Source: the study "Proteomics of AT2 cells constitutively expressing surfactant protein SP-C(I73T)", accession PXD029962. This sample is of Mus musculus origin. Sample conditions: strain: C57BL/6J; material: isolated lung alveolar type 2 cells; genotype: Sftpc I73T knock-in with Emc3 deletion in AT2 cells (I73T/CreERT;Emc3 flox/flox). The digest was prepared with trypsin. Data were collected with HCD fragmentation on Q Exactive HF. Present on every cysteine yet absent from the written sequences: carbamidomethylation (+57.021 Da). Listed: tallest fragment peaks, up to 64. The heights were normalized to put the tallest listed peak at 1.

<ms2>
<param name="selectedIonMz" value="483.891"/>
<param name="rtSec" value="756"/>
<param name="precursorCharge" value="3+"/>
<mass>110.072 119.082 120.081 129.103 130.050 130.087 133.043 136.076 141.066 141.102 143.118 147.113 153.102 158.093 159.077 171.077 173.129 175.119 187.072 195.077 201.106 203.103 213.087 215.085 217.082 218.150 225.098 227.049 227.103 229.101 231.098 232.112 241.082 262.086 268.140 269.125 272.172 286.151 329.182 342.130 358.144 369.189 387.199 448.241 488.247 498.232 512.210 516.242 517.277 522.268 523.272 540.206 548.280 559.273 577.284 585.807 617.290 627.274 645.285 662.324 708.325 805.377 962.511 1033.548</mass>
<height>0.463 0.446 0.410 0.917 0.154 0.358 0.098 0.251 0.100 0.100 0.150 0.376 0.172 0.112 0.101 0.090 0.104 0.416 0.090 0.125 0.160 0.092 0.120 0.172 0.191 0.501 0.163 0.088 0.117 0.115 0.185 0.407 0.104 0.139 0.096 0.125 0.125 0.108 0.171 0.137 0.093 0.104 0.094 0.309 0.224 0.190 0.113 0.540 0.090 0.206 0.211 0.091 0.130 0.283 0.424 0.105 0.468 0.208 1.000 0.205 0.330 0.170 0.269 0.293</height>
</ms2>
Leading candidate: ERTEEPMETEAK
ID confidence: 0.99
Chemical formula: C58H96N16O25S | Calculated monoisotopic mass: 1448.6453 Da | Share of listed intensity explained: 49% | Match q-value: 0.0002 | Organism: Mus musculus | Neutral mass: 1448.651 Da | Order taken from the database: E1-R2, T9-E10
Matched peaks: y1-H2O = 129.103 | y1-NH3 = 130.087 | y1 = 147.113 | y2 = 218.150 | b2-H2O = 268.140 | b2-NH3 = 269.125 | b2 = 286.151 | y3-H2O = 329.182 | internal-EPM = 358.144 | b3-H2O = 369.189 | b3 = 387.199 | y4 = 448.241 | a4 = 488.247 | b4-H2O = 498.232 | b4 = 516.242 | y5-H2O = 559.273 | y5 = 577.284 | a5 = 617.290 | b5-H2O = 627.274 | b5 = 645.285 | y6 = 708.325 | y7 = 805.377